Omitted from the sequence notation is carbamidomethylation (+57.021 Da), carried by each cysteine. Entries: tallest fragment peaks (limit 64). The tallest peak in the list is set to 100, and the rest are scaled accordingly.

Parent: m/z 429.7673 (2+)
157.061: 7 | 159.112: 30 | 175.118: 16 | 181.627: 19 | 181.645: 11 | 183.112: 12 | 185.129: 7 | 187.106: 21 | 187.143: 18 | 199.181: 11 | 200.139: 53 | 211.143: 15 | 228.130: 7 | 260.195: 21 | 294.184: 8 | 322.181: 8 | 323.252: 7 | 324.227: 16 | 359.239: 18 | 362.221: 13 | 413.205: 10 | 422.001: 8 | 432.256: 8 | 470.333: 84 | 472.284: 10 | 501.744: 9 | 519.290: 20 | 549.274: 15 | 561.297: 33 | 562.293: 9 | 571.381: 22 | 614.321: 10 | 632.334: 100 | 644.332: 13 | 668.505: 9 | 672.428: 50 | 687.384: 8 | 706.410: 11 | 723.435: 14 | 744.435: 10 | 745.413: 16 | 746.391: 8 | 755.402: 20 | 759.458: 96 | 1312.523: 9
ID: VSTTPLLK
Estimated probability: 99%
Modified residues: none
Chemical formula: C39H71N9O12
Share of listed intensity explained: 37%
Cleavages seen: 5 of 7
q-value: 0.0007
Species: Saccharomyces cerevisiae
Neutral mass: 857.520 Da
Order not fixed by the main ion series: P5-L6, L7-K8
Ions assigned: 159.11 -> a2, 187.11 -> b2, 260.20 -> y2, 324.23 -> int(PLL), 470.33 -> y4, 571.38 -> y5, 672.43 -> y6, 759.46 -> y7

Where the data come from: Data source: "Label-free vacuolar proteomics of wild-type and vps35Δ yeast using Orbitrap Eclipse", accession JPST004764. The sample was sourced from Saccharomyces cerevisiae. Experimental condition: strain: BY4741; material: isolated vacuoles; genotype: vps35 deletion; time: stationary phase. The digesting enzyme was trypsin. Instrument = Orbitrap Eclipse; fragmentation = HCD.